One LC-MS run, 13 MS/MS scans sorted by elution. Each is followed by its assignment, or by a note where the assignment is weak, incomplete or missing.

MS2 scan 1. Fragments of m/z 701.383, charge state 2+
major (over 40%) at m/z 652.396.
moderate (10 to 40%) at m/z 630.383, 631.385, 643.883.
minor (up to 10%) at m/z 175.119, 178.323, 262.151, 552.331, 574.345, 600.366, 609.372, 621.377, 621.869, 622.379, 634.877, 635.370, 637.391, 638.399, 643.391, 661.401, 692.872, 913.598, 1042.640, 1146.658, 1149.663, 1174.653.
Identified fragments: 175.119 is y1; 262.151 is y2; 913.598 is b4-H3PO4; 1042.640 is b5-H3PO4; 652.396 is precursor-H3PO4 2+; 692.872 is precursor-NH3 2+
Proposed sequence: [TMT6plex]-K[TMT6plex]RTS[Phospho]ESR
Reliability: likely
Could also be: [TMT6plex]-K[TMT6plex]RT[Phospho]SESR (unlikely)

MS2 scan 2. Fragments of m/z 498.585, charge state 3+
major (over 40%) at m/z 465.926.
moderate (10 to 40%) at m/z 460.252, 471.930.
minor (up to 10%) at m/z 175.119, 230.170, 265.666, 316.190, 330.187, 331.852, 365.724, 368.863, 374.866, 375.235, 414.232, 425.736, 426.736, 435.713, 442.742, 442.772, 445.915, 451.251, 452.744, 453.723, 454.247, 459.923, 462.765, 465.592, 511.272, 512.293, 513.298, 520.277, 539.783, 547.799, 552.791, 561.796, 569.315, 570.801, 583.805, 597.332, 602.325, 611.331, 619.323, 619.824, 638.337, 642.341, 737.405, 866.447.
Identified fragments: 175.119 is y1; 375.235 is y3; 512.293 is y4; 569.315 is y5; 265.666 is b3 2+; 330.187 is b4 2+; 638.337 is y6-H3PO4; 737.405 is y7-H3PO4; 866.447 is y8-H3PO4; 513.298 is b3-NH3; 642.341 is b4-NH3; 414.232 is b6-H3PO4 2+; 442.742 is b7-H3PO4 2+; 511.272 is b8-H3PO4 2+; 561.796 is b9-H3PO4 2+; 611.331 is b10-H3PO4 2+; 465.926 is precursor-H3PO4 3+; 230.170 is tag ion
Proposed sequence: [TMT6plex]-SGREVS[Phospho]GHTVR
Reliability: confident
Backbone bonds with an ion: 6 of 10
Protein: SAFB-like transcription modulator (Sltm, Q8CH25)

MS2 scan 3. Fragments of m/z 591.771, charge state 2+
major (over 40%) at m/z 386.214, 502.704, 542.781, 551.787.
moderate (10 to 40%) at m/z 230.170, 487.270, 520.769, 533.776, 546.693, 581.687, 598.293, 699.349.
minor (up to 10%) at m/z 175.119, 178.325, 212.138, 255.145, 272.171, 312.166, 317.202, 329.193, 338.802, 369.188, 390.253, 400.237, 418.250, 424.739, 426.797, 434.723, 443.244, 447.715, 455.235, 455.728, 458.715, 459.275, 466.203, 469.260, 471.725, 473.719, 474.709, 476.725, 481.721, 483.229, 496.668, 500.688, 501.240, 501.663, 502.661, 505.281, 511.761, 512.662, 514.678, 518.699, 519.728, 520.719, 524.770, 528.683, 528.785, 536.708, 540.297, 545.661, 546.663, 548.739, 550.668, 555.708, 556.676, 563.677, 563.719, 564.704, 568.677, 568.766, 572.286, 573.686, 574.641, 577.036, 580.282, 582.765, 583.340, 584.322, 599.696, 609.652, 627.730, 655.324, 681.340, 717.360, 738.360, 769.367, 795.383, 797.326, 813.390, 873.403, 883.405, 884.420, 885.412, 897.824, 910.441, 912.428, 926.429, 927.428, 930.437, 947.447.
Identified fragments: 175.119 is y1; 272.171 is y2; 329.193 is y3; 386.214 is y4; 501.240 is y5; 598.293 is y6; 317.202 is b1; 418.250 is b2; 797.326 is b5; 255.145 is y2-NH3; 312.166 is y3-NH3; 369.188 is y4-NH3; 483.229 is y5-H2O; 580.282 is y6-H2O; 400.237 is b2-H2O; 487.270 is b3-H3PO4; 584.322 is b4-H3PO4; 699.349 is b5-H3PO4; 813.390 is b7-H3PO4; 910.441 is b8-H3PO4; 390.253 is a2; 542.781 is precursor-H3PO4 2+; 582.765 is precursor-H2O 2+; 230.170 is tag ion
Proposed sequence: [TMT6plex]-STS[Phospho]PDGGPR
Reliability: confident
Backbone bonds with an ion: 8 of 8
Protein: GRB10-interacting GYF protein 1 (Gigyf1, Q99MR1)

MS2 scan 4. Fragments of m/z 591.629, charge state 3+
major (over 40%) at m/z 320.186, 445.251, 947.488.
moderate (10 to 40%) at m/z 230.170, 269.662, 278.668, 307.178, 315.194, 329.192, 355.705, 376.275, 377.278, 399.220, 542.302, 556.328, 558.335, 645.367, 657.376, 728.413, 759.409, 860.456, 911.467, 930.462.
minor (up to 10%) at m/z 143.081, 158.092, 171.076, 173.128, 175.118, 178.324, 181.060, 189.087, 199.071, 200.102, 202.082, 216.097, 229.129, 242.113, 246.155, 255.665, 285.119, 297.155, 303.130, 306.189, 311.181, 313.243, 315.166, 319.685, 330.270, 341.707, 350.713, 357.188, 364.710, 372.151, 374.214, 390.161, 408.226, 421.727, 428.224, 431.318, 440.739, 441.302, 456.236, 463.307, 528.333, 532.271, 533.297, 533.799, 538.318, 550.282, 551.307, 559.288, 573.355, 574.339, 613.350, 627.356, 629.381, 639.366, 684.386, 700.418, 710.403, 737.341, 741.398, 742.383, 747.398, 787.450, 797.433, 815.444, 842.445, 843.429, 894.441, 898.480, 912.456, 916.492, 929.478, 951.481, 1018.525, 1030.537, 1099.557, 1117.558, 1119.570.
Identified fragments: 175.118 is y1; 246.155 is y2; 374.214 is y3; 445.251 is y4; 558.335 is y5; 645.367 is y6; 759.409 is y7; 860.456 is y8; 947.488 is y9; 1018.525 is y10; 1119.570 is y11; 158.092 is y1-NH3; 229.129 is y2-NH3; 357.188 is y3-NH3; 428.224 is y4-NH3; 627.356 is y6-H2O; 741.398 is y7-H2O; 742.383 is y7-NH3; 842.445 is y8-H2O; 843.429 is y8-NH3; 421.727 is y8-H2O 2+; 929.478 is y9-H2O; 930.462 is y9-NH3; 199.071 is b2-H3PO4; 556.328 is b3-H3PO4; 278.668 is b3-H3PO4 2+; 657.376 is b4-H3PO4; 737.341 is b4-H2O; 329.192 is b4-H3PO4 2+; 728.413 is b5-H3PO4; 364.710 is b5-H3PO4 2+; 815.444 is b6-H3PO4; 408.226 is b6-H3PO4 2+; 916.492 is b7-H3PO4; 1030.537 is b8-H3PO4; 1117.558 is b9-H3PO4; 559.288 is b9-H3PO4 2+; 171.076 is internal ST-H2O; 189.087 is internal ST; 200.102 is internal AQ; 202.082 is internal NS; 216.097 is internal TN; 285.119 is internal STN-H2O; 297.155 is internal NSI-H2O; 303.130 is internal STN; 315.166 is internal NSI; 390.161 is internal STNS; 230.170 is tag ion
Proposed sequence: [Acetyl]-S[Phospho]SK[TMT6plex]TASTNSIAQAR
Reliability: possible
Could also be: [Acetyl]-SS[Phospho]K[TMT6plex]TASTNSIAQAR (possible)
Protein: Guanine nucleotide-binding protein G(I)/G(S)/G(O) subunit gamma-12 (Gng12, Q9DAS9)

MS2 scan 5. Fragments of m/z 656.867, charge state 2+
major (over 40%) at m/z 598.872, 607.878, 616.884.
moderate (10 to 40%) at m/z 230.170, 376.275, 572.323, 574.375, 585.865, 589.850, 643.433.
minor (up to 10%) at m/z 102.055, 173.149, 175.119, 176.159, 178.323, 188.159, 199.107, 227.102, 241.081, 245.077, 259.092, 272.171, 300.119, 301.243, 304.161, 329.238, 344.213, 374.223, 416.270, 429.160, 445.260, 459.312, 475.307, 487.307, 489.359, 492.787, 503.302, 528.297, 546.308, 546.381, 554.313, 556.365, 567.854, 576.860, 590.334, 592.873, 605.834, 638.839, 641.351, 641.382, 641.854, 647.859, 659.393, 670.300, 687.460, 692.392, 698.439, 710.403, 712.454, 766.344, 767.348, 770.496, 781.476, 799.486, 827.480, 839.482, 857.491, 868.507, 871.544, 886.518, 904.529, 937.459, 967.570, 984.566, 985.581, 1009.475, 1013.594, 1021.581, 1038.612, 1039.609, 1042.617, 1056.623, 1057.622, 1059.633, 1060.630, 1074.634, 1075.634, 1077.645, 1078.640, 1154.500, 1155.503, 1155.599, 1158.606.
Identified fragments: 376.275 is y1; 489.359 is y2; 546.381 is y3; 643.433 is y4; 329.238 is b1; 416.270 is b2; 503.302 is b3; 670.300 is b4; 767.348 is b5; 937.459 is b7; 712.454 is y5-H3PO4; 799.486 is y6-H3PO4; 886.518 is y7-H3PO4; 572.323 is b4-H3PO4; 839.482 is b7-H3PO4; 301.243 is a1; 475.307 is a3; 607.878 is precursor-H3PO4 2+; 647.859 is precursor-H2O 2+; 230.170 is tag ion
Proposed sequence: [TMT6plex]-VSSS[Phospho]PGIK[TMT6plex]
Reliability: confident
Backbone bonds with an ion: 7 of 7
Protein: ETS-related transcription factor Elf-1 (Elf1, Q60775)

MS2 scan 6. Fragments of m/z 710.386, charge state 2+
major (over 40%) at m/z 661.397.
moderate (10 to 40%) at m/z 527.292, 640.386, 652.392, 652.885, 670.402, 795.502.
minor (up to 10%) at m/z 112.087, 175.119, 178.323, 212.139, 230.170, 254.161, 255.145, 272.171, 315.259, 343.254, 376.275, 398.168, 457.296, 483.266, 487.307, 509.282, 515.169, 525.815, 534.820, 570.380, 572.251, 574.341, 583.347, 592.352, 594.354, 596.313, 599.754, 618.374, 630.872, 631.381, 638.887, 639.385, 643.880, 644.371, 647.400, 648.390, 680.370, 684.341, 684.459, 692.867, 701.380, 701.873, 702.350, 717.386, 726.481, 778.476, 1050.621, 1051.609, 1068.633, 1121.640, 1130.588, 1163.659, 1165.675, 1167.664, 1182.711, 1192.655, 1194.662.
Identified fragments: 175.119 is y1; 272.171 is y2; 527.292 is y5; 343.254 is b1; 457.296 is b2; 570.380 is b3; 726.481 is b4; 254.161 is y2-H2O; 255.145 is y2-NH3; 509.282 is y5-H2O; 596.313 is y6-H3PO4; 795.502 is b5-H3PO4; 1050.621 is b8-H3PO4; 1130.588 is b8-H2O; 525.815 is b8-H3PO4 2+; 574.341 is b9-H3PO4 2+; 315.259 is a1; 661.397 is precursor-H3PO4 2+; 701.380 is precursor-H2O 2+; 701.873 is precursor-NH3 2+; 112.087 is immonium R-NH3; 230.170 is tag ion
Proposed sequence: [TMT6plex]-LNLRS[Phospho]PGTPR
Reliability: confident
Backbone bonds with an ion: 7 of 9
Protein: DIS3-like exonuclease 2 (Dis3l2, Q8CI75)

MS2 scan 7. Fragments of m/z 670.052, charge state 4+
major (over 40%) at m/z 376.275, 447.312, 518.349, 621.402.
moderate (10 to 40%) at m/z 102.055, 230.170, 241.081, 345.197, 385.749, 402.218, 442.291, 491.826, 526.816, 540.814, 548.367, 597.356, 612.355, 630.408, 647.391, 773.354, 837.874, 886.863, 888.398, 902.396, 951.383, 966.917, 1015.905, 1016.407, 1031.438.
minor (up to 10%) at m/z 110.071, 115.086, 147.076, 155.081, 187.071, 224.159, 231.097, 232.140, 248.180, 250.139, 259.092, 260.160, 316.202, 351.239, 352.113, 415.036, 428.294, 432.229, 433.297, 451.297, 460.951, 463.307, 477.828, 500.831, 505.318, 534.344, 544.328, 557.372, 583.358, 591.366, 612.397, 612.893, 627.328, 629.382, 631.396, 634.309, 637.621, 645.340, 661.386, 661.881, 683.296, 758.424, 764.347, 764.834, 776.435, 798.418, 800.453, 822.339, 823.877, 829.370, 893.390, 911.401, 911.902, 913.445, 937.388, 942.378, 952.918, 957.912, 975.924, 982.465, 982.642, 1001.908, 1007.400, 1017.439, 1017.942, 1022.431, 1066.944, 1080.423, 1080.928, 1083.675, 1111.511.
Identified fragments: 376.275 is y1; 447.312 is y2; 224.159 is y2 2+; 518.349 is y3; 647.391 is y4; 776.435 is y5; 345.197 is b1; 402.218 is b2; 612.355 is b4; 798.418 is b6; 913.445 is b7; 683.296 is b10 2+; 764.834 is b11 2+; 822.339 is b12 2+; 886.863 is b13 2+; 951.383 is b14 2+; 1015.905 is b15 2+; 629.382 is y4-H2O; 758.424 is y5-H2O; 982.465 is b8-H3PO4; 1111.511 is b9-H3PO4; 634.309 is b10-H3PO4 2+; 773.354 is b12-H3PO4 2+; 837.874 is b13-H3PO4 2+; 902.396 is b14-H3PO4 2+; 942.378 is b14-H2O 2+; 966.917 is b15-H3PO4 2+; 1007.400 is b15-NH3 2+; 1031.438 is b16-H3PO4 2+; 155.081 is internal GP; 187.071 is internal GE; 231.097 is internal EE-CO; 241.081 is internal EE-H2O; 259.092 is internal EE; 102.055 is immonium E; 230.170 is tag ion; 1016.407 is b15 2+ isotope
Proposed sequence: [TMT6plex]-DGPLGEDS[Phospho]ERYDEEEEAAK[TMT6plex]
Reliability: confident
Backbone bonds with an ion: 14 of 18
Protein: Glycogen [starch] synthase, muscle (Gys1, Q9Z1E4)

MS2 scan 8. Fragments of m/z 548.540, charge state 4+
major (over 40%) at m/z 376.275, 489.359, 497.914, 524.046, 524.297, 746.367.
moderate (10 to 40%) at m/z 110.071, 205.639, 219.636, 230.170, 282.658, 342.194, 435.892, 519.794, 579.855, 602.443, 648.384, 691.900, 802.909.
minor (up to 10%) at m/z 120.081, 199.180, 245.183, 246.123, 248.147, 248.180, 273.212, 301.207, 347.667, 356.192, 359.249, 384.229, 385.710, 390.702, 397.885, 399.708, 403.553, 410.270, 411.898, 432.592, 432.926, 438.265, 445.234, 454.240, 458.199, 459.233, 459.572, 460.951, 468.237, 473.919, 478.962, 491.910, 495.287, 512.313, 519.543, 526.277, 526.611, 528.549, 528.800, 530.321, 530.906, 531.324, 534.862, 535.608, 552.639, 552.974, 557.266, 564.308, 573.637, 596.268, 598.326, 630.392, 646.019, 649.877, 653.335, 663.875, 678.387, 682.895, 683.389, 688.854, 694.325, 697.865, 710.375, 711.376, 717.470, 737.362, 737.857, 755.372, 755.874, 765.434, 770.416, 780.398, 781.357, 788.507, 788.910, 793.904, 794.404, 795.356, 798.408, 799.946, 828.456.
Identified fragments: 376.275 is y1; 489.359 is y2; 245.183 is y2 2+; 602.443 is y3; 717.470 is y4; 788.507 is y5; 530.321 is y7 2+; 579.855 is y8 2+; 648.384 is y9 2+; 432.592 is y9 3+; 691.900 is y10 2+; 765.434 is y11 2+; 301.207 is b1; 438.265 is b2; 219.636 is b2 2+; 495.287 is b3; 248.147 is b3 2+; 795.356 is b12 2+; 359.249 is y1-NH3; 682.895 is y10-H2O 2+; 683.389 is y10-NH3 2+; 799.946 is y12-H3PO4 2+; 828.456 is y13-H3PO4 2+; 564.308 is b4-H3PO4; 282.658 is b4-H3PO4 2+; 711.376 is b5-H3PO4; 356.192 is b5-H3PO4 2+; 798.408 is b6-H3PO4; 399.708 is b6-H3PO4 2+; 468.237 is b7-H3PO4 2+; 653.335 is b10-H3PO4 2+; 688.854 is b11-H3PO4 2+; 746.367 is b12-H3PO4 2+; 802.909 is b13-H3PO4 2+; 273.212 is a1; 410.270 is a2; 524.046 is precursor-H3PO4 4+; 458.199 is internal RDAD; 110.071 is immonium H; 120.081 is immonium F; 230.170 is tag ion; 432.926 is y9 3+ isotope; 524.297 is precursor-H3PO4 4+ isotope
Proposed sequence: [TMT6plex]-AHGS[Phospho]FSHVRDADLLK[TMT6plex]
Reliability: confident
Backbone bonds with an ion: 13 of 14
Protein: EH domain-binding protein 1-like protein 1 (Ehbp1l1, Q99MS7)

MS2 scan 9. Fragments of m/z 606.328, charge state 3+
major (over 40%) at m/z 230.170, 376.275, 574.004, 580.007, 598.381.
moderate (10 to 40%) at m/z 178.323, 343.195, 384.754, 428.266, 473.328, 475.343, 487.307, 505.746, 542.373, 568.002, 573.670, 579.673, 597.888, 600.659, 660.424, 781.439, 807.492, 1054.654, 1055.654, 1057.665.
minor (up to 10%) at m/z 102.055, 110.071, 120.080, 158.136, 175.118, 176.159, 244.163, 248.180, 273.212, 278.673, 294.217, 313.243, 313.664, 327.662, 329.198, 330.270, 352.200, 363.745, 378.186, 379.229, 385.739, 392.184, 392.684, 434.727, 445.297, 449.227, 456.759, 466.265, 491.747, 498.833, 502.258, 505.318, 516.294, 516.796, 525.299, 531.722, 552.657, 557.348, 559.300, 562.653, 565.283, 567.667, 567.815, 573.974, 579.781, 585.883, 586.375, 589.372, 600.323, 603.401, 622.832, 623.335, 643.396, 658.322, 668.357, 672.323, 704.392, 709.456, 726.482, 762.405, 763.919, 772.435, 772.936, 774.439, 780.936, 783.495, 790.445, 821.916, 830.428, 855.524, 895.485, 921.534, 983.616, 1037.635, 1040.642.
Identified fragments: 376.275 is y1; 475.343 is y2; 603.401 is y3; 660.424 is y4; 807.492 is y5; 921.534 is y6; 244.163 is b2 2+; 327.662 is b3 2+; 392.184 is b4 2+; 505.746 is b6 2+; 586.375 is y3-NH3; 643.396 is y4-NH3; 278.673 is b3-H3PO4 2+; 343.195 is b4-H3PO4 2+; 456.759 is b6-H3PO4 2+; 622.832 is b9-H3PO4 2+; 573.670 is precursor-H3PO4 3+; 600.323 is precursor-H2O 3+; 102.055 is immonium E; 120.080 is immonium F; 230.170 is tag ion
Proposed sequence: [TMT6plex]-TRS[Phospho]EINFGQVK[TMT6plex]
Reliability: probable
Could also be: [TMT6plex]-T[Phospho]RSEINFGQVK[TMT6plex] (unlikely)
Backbone bonds with an ion: 9 of 10
Protein: Mitogen-activated protein kinase kinase kinase kinase 3 (Map4k3, Q99JP0)

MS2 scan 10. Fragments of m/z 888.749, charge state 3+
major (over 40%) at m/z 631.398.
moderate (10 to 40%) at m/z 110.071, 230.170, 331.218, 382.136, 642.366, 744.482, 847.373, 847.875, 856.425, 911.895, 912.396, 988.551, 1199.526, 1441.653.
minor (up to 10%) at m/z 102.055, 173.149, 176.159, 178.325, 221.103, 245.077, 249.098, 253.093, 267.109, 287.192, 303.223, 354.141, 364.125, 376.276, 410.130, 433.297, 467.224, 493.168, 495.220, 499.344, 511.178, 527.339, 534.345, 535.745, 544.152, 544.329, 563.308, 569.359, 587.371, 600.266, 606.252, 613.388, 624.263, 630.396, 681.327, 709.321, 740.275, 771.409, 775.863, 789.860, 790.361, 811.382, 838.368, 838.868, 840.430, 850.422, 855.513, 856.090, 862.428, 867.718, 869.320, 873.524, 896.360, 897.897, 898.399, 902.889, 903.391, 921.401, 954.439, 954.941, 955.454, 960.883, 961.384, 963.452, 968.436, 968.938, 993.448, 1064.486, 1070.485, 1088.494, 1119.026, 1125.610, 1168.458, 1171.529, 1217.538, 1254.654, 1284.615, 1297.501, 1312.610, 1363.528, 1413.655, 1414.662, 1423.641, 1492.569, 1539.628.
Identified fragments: 376.276 is y1; 433.297 is y2; 534.345 is y3; 631.398 is y4; 744.482 is y5; 873.524 is y6; 988.551 is y7; 1125.610 is y8; 563.308 is y8 2+; 1254.654 is y9; 331.218 is b1; 527.339 is b3; 642.366 is b4; 771.409 is b5; 1168.458 is b8; 1297.501 is b9; 1539.628 is b11; 896.360 is b13 2+; 960.883 is b14 2+; 613.388 is y4-H2O; 855.513 is y6-H2O; 840.430 is b6-H3PO4; 955.454 is b7-H3PO4; 1070.485 is b8-H3PO4; 1199.526 is b9-H3PO4; 1312.610 is b10-H3PO4; 1441.653 is b11-H3PO4; 789.860 is b12-H3PO4 2+; 847.373 is b13-H3PO4 2+; 911.895 is b14-H3PO4 2+; 968.436 is b15-H3PO4 2+; 303.223 is a1; 499.344 is a3; 856.090 is precursor-H3PO4 3+; 245.077 is internal DE; 249.098 is internal EH-H2O; 253.093 is internal HD; 267.109 is internal EH; 364.125 is internal EHD-H2O; 382.136 is internal EHD; 495.220 is internal IEHD; 511.178 is internal EHDE; 102.055 is immonium E; 110.071 is immonium H; 230.170 is tag ion; 790.361 is b12-H3PO4 2+ isotope; 847.875 is b13-H3PO4 2+ isotope; 912.396 is b14-H3PO4 2+ isotope; 968.938 is b15-H3PO4 2+ isotope
Proposed sequence: [TMT6plex]-TPVDES[Phospho]DDEIEHDEIPTGK[TMT6plex]
Reliability: confident
Backbone bonds with an ion: 15 of 18
Protein: Myopalladin (Mypn, Q5DTJ9)

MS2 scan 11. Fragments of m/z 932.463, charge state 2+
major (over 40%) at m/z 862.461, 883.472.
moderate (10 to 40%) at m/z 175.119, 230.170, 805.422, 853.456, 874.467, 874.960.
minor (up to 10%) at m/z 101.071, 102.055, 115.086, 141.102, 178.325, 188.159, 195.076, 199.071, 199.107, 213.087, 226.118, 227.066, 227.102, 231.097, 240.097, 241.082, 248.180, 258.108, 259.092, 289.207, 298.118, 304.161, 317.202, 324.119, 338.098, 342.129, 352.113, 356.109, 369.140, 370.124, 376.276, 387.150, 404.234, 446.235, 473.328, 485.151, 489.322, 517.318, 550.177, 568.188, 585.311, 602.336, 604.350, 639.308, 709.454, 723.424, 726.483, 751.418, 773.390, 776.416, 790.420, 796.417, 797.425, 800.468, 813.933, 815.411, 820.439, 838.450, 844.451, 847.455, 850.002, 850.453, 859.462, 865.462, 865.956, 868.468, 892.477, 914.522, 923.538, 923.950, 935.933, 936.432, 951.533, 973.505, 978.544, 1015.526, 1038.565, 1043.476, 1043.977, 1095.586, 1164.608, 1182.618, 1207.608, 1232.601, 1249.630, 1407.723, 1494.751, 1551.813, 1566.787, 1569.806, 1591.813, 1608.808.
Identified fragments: 175.119 is y1; 602.336 is y5; 317.202 is b1; 404.234 is b2; 517.318 is b3; 604.350 is b4; 751.418 is b5; 838.450 is b6; 951.533 is b7; 1038.565 is b8; 1095.586 is b9; 585.311 is y5-NH3; 815.411 is y8-H3PO4; 1015.526 is y10-H3PO4; 1249.630 is y12-H3PO4; 820.439 is b6-H2O; 1164.608 is b10-H3PO4; 1591.813 is b14-H3PO4; 796.417 is b14-H3PO4 2+; 289.207 is a1; 489.322 is a3; 723.424 is a5; 923.538 is a7; 883.472 is precursor-H3PO4 2+; 923.950 is precursor-NH3 2+; 230.170 is tag ion
Proposed sequence: [TMT6plex]-SSLSFSLSGS[Phospho]PSSRR
Reliability: probable
Backbone bonds with an ion: 11 of 14
Protein: Unconventional myosin-XVIIIa (Myo18a, A0A4Y5WWJ7)

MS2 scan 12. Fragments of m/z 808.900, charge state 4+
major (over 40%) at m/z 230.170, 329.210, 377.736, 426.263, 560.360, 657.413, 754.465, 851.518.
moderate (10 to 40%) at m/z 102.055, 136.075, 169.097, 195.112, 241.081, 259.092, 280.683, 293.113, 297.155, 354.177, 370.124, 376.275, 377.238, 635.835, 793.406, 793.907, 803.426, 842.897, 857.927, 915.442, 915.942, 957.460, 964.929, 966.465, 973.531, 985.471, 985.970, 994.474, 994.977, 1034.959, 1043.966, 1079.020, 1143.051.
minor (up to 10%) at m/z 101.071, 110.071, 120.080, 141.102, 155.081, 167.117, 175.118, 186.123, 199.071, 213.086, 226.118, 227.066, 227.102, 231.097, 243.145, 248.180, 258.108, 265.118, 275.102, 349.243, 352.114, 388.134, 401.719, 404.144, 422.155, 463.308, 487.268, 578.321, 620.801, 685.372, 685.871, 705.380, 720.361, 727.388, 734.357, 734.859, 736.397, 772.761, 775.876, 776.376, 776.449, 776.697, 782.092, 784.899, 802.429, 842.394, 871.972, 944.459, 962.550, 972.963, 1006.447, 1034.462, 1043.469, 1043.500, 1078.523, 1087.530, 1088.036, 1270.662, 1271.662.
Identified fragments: 376.275 is y1; 463.308 is y2; 560.360 is y3; 280.683 is y3 2+; 657.413 is y4; 329.210 is y4 2+; 754.465 is y5; 377.736 is y5 2+; 851.518 is y6; 426.263 is y6 2+; 377.238 is b1; 973.531 is b6; 487.268 is b6 2+; 734.357 is b10 2+; 842.394 is b12 2+; 1043.469 is b16 2+; 962.550 is y7-NH3; 578.321 is b8-H3PO4 2+; 1270.662 is b9-H3PO4; 635.835 is b9-H3PO4 2+; 685.372 is b10-H3PO4 2+; 775.876 is b11-H2O 2+; 793.406 is b12-H3PO4 2+; 857.927 is b13-H3PO4 2+; 915.442 is b14-H3PO4 2+; 1006.447 is b15-NH3 2+; 994.474 is b16-H3PO4 2+; 1034.462 is b16-H2O 2+; 1034.959 is b16-NH3 2+; 1078.523 is b18-H3PO4 2+; 349.243 is a1; 141.102 is internal PA-CO; 155.081 is internal GP; 167.117 is internal PP-CO; 169.097 is internal PA; 195.112 is internal PP; 226.118 is internal QP; 297.155 is internal PAQ; 354.177 is internal GPAQ; 101.071 is immonium Q; 102.055 is immonium E; 120.080 is immonium F; 230.170 is tag ion; 685.871 is b10-H3PO4 2+ isotope; 734.859 is b10 2+ isotope; 776.376 is b11-H2O 2+ isotope; 793.907 is b12-H3PO4 2+ isotope; 842.897 is b12 2+ isotope; 915.942 is b14-H3PO4 2+ isotope; 994.977 is b16-H3PO4 2+ isotope
Proposed sequence: [TMT6plex]-FPVREDLS[Phospho]DVTDEDTGPAQPPPPSK[TMT6plex]
Reliability: confident
Backbone bonds with an ion: 11 of 24
Protein: Rab-like protein 6 (Rabl6, Q5U3K5)

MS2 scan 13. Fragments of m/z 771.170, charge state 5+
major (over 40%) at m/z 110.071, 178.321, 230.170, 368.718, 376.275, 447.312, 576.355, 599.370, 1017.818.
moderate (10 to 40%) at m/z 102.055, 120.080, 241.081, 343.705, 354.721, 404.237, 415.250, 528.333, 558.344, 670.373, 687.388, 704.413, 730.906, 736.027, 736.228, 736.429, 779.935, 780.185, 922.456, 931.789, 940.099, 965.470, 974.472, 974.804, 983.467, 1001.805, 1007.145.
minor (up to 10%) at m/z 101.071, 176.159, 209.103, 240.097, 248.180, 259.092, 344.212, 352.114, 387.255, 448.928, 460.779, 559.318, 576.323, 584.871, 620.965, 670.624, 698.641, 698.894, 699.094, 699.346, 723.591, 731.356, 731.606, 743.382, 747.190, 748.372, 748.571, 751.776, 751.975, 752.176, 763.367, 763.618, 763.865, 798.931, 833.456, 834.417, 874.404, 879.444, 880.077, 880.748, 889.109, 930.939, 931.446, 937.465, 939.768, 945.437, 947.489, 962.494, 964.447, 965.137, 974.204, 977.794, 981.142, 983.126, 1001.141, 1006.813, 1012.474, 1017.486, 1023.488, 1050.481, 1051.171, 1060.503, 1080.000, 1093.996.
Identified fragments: 376.275 is y1; 447.312 is y2; 576.355 is y3; 704.413 is y4; 833.456 is y5; 962.494 is y6; 947.489 is y13 2+; 344.212 is b1; 415.250 is b2; 528.333 is b3; 599.370 is b4; 736.429 is b5; 368.718 is b5 2+; 404.237 is b6 2+; 460.779 is b7 2+; 558.344 is y3-H2O; 687.388 is y4-NH3; 343.705 is y4-H2O 2+; 559.318 is b9-H3PO4 2+; 798.931 is b13-H3PO4 2+; 930.939 is b15-H3PO4 2+; 387.255 is a2; 209.103 is internal AH; 241.081 is internal EE-H2O; 259.092 is internal EE; 101.071 is immonium Q; 102.055 is immonium E; 110.071 is immonium H; 230.170 is tag ion; 931.446 is b15-H3PO4 2+ isotope
Proposed sequence: [TMT6plex]-NALAHALQS[Phospho]ARHDC[Methylthio]DLLREQYEEEQEAK[TMT6plex]
Reliability: confident
Backbone bonds with an ion: 14 of 27
Protein: Myosin-4 (Myh4, Q5SX39)

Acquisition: Origin (species): Mus musculus. Sample conditions: strain: C57BL/6J; material: quadriceps muscle; extract: TiO2 phosphopeptide enrichment (acetyl-lysine flow-through); sex: female; mixed groups: young, aged, aged + Corylin, pooled reference. Proteolysis: trypsin. Spectra were acquired on Orbitrap Fusion Lumos.